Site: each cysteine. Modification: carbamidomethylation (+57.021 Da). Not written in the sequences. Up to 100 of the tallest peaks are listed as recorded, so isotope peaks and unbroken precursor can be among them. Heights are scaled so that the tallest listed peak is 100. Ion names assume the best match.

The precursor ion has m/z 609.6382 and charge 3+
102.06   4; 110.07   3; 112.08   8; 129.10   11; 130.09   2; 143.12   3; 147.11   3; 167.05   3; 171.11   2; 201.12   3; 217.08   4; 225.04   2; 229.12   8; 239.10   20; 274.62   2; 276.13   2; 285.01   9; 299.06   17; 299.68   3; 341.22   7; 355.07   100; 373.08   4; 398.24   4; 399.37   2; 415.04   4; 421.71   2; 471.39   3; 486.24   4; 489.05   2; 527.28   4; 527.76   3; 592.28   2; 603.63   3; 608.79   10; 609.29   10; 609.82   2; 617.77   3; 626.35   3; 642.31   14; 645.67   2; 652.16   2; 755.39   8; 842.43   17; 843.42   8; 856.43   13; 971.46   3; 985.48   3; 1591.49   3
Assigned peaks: 102.06 = Imm-E, 112.08 = a1, 129.10 = y1-H2O, 130.09 = y1-NH3, 147.11 = y1, 171.11 = y3(2+), 341.22 = y3, 398.24 = y4, 421.71 = b7(2+), 486.24 = b8(2+), 527.28 = y5, 527.76 = b9-H2O(2+), 592.28 = y11-H2O(2+), 603.63 = p-H2O(3+), 626.35 = b5, 642.31 = y6, 755.39 = y7, 842.43 = b7, 856.43 = y8, 971.46 = b8, 985.48 = y9
Match: (+42.01)-PKETKSEETLDEGPPK
ID confidence: 99%
PTMs: acetylation on the N-terminus | Formula: C78H127N19O31 | Theoretical neutral mass: 1825.8945 Da | Backbone bonds with an ion: 9 of 15 | Source protein: Peptidyl-prolyl cis-trans isomerase FKBP3 (FKBP3, Q00688) | Species: Homo sapiens

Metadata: The material is from Homo sapiens. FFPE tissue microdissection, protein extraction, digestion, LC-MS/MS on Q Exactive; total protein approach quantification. Conditions of this sample: material: colorectal tissue, microdissected cells (FFPE); clinical group: adenoma. Digest: trypsin. Fragmented using HCD.